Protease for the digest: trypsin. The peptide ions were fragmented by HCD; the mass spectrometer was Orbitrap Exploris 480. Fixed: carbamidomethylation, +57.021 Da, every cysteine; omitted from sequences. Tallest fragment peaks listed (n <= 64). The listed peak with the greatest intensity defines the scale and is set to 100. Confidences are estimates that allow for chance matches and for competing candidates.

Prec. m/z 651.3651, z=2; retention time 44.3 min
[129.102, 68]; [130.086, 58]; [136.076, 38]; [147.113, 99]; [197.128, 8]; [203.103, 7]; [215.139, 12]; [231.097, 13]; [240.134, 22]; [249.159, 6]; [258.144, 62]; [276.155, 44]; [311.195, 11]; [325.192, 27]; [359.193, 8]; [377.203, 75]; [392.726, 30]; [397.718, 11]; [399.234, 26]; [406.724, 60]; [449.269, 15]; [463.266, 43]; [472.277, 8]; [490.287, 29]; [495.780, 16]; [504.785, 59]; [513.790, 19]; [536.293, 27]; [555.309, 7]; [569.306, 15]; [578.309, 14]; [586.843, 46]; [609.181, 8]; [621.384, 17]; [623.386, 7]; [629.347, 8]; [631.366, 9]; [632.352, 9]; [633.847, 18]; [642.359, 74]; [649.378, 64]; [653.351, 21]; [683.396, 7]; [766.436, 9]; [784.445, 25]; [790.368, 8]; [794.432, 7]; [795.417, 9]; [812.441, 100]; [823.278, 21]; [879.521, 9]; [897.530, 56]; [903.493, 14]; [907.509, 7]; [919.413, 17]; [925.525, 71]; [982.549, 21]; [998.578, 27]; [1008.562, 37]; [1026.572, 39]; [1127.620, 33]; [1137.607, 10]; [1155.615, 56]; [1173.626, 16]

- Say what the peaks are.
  {"147.113": "y1", "276.155": "y2", "377.203": "y3", "490.287": "y4", "653.351": "y5", "766.436": "y6", "903.493": "y7", "586.843": "y9++", "399.234": "b3", "536.293": "b4", "649.378": "b5", "325.192": "b5++", "812.441": "b6", "406.724": "b6++", "925.525": "b7", "463.266": "b7++", "1026.572": "b8", "513.790": "b8++", "1155.615": "b9", "578.309": "b9++", "129.102": "y1-H2O", "130.086": "y1-NH3", "258.144": "y2-H2O", "359.193": "y3-H2O", "472.277": "y4-H2O", "631.366": "b5-H2O", "632.352": "b5-NH3", "794.432": "b6-H2O", "795.417": "b6-NH3", "397.718": "b6-H2O++", "907.509": "b7-H2O", "1008.562": "b8-H2O", "504.785": "b8-H2O++", "1137.607": "b9-H2O", "569.306": "b9-H2O++", "215.139": "a2", "621.384": "a5", "784.445": "a6", "897.530": "a7", "998.578": "a8", "1127.620": "a9", "642.359": "prec-H2O++", "203.103": "internal TE-CO", "231.097": "internal TE", "136.076": "imm(Y)"}

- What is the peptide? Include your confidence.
  ELRHLYLTEK
Confidence: confident
Other contenders: none